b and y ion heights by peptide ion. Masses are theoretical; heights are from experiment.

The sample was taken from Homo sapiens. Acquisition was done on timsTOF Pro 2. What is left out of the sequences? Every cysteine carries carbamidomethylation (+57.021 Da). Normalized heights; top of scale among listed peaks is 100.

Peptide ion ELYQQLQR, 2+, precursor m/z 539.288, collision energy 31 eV
243.134: 24 <b2>
303.178: 46 <y2>
406.197: 20 <b3>
416.262: 50 <y3>
534.256: 19 <b4>
544.320: 46 <y4>
672.379: 100 <y5>
775.398: 8 <b6>
835.442: 48 <y6>
948.526: 11 <y7>

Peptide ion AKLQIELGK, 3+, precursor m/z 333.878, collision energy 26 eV
204.134: 100 <y2>
313.223: 35 <b3>
317.218: 88 <y3>
441.282: 71 <b4>
446.261: 76 <y4>
554.366: 57 <b5>
559.345: 93 <y5>
687.404: 18 <y6>
800.488: 40 <y7>

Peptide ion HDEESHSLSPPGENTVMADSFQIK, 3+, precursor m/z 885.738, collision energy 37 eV
560.239: 100 <b10^2>
701.797: 100 <b13^2>
809.342: 83 <b15^2>
817.398: 89 <y15^2>
858.877: 64 <b16^2>
939.460: 42 <y8>
1022.417: 44 <b9>
1038.529: 69 <y9>
1119.470: 73 <b10>
1139.577: 49 <y10>
1439.683: 24 <y13>

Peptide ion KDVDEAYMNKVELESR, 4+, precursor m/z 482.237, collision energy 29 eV
262.151: 82 <y2>
411.187: 100 <b7^2>
458.225: 87 <b4>
487.767: 63 <y8^2>
587.267: 31 <b5>
633.320: 37 <y5>
634.819: 65 <y10^2>
658.304: 55 <b6>
732.389: 7 <y6>
974.527: 58 <y8>

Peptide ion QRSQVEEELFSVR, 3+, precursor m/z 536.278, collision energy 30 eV
361.219: 28 <y3>
372.199: 57 <b3>
440.232: 54 <y7^2>
493.731: 58 <b8^2>
500.258: 31 <b4>
508.288: 100 <y4>
550.273: 79 <b9^2>
599.326: 40 <b5>
621.372: 47 <y5>
728.369: 40 <b6>
750.414: 17 <y6>
857.411: 32 <b7>
879.457: 32 <y7>
986.454: 38 <b8>
1008.500: 32 <y8>
1099.538: 42 <b9>

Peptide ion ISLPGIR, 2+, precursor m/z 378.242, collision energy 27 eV
345.224: 32 <y3>
442.277: 67 <y4>
468.282: 30 <b5>
555.361: 19 <y5>
642.393: 100 <y6>

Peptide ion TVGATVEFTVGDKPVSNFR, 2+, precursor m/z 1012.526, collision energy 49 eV
430.230: 72 <b5>
436.230: 5 <y3>
523.262: 27 <y4>
529.298: 30 <b6>
658.341: 54 <b7>
719.383: 100 <y6>
847.478: 51 <y7>
906.457: 26 <b9>
1019.527: 41 <y9>
1118.595: 5 <y10>
1177.574: 35 <b12>
1219.643: 37 <y11>
1366.711: 27 <y12>
1402.721: 5 <b14>

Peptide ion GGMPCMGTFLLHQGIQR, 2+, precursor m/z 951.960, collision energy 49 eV
303.178: 43 <y2>
473.283: 41 <y4>
503.174: 37 <b5>
601.342: 100 <y5>
634.215: 10 <b6>
691.236: 52 <b7>
738.401: 33 <y6>
792.284: 43 <b8>
851.485: 86 <y7>
939.352: 12 <b9>
964.569: 72 <y8>
1052.436: 32 <b10>
1111.637: 43 <y9>
1165.520: 23 <b11>
1212.685: 27 <y10>
1269.706: 42 <y11>
1400.747: 21 <y12>
1430.638: 31 <b13>
1560.777: 5 <y13>

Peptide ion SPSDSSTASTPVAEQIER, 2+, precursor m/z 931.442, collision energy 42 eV
387.151: 85 <b4>
417.246: 89 <y3>
474.183: 72 <b5>
545.304: 62 <y4>
561.215: 96 <b6>
662.263: 52 <b7>
674.347: 55 <y5>
733.300: 54 <b8>
745.384: 9 <y6>
820.332: 72 <b9>
921.380: 43 <b10>
941.505: 100 <y8>
1042.553: 31 <y9>
1117.501: 59 <b12>
1129.585: 43 <y10>
1200.622: 56 <y11>
1301.670: 20 <y12>
1475.734: 68 <y14>

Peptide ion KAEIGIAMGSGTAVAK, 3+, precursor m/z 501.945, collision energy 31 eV
218.150: 10 <y2>
317.182: 4 <y7^2>
317.218: 21 <y3>
329.182: 18 <b3>
342.208: 30 <b7^2>
388.255: 23 <y4>
411.213: 4 <y9^2>
442.266: 10 <b4>
489.303: 4 <y5>
499.287: 59 <b5>
546.325: 11 <y6>
612.372: 47 <b6>
633.357: 14 <y7>
683.409: 68 <b7>
690.378: 100 <y8>
814.449: 12 <b8>
821.419: 24 <y9>
871.471: 15 <b9>
892.456: 25 <y10>
1175.645: 11 <y13>
1187.609: 14 <b13>

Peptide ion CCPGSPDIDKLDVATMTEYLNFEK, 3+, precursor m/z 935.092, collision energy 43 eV
321.069: 100 <b2>
418.121: 30 <b3>
423.224: 55 <y3>
475.143: 32 <b4>
537.267: 28 <y4>
562.175: 45 <b5>
622.276: 59 <b11^2>
638.300: 47 <y10^2>
650.351: 29 <y5>
659.228: 13 <b6>
679.789: 34 <b12^2>
723.353: 40 <y12^2>
729.324: 35 <b13^2>
764.842: 88 <b14^2>
813.414: 68 <y6>
815.366: 25 <b15^2>
837.408: 29 <y14^2>
880.886: 25 <b16^2>
887.339: 26 <b8>
901.456: 45 <y15^2>
931.410: 65 <b17^2>
942.457: 30 <y7>
958.969: 37 <y16^2>
995.931: 40 <b18^2>
1002.366: 26 <b9>
1043.504: 93 <y8>
1121.551: 50 <y19^2>
1165.067: 38 <y20^2>
1174.545: 10 <y9>
1193.578: 27 <y21^2>
1242.104: 99 <y22^2>
1243.545: 29 <b11>
1275.593: 29 <y10>
1346.630: 34 <y11>
1358.572: 25 <b12>
1457.640: 30 <b13>
1528.677: 36 <b14>
1560.725: 38 <y13>
1629.725: 4 <b15>

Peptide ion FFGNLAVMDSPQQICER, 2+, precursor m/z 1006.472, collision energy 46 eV
352.166: 30 <b3>
464.192: 50 <y3>
466.208: 56 <b4>
577.276: 34 <y4>
579.293: 65 <b5>
650.330: 93 <b6>
705.335: 80 <y5>
749.398: 97 <b7>
833.393: 52 <y6>
880.439: 24 <b8>
930.446: 100 <y7>
995.466: 50 <b9>
1017.478: 21 <y8>
1082.498: 64 <b10>
1132.505: 27 <y9>
1263.546: 85 <y10>
1307.609: 31 <b12>
1362.614: 40 <y11>
1433.651: 21 <y12>
1435.667: 32 <b13>

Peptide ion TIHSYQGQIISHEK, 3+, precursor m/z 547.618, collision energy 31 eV
307.169: 100 <y5^2>
500.246: 45 <y4>
613.330: 88 <y5>
645.328: 90 <y11^2>
726.414: 57 <y6>
730.352: 51 <b6>
787.373: 19 <b7>
911.495: 51 <y8>
915.432: 25 <b8>
1028.516: 80 <b9>

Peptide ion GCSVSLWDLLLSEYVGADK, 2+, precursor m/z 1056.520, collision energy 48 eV
333.177: 82 <y3>
390.198: 53 <y4>
491.192: 62 <b5>
604.276: 32 <b6>
652.330: 51 <y6>
781.373: 100 <y7>
790.355: 81 <b7>
868.405: 47 <y8>
905.382: 49 <b8>
981.489: 55 <y9>
1094.573: 61 <y10>
1131.550: 43 <b10>
1207.657: 9 <y11>
1322.684: 23 <y12>
1508.763: 44 <y13>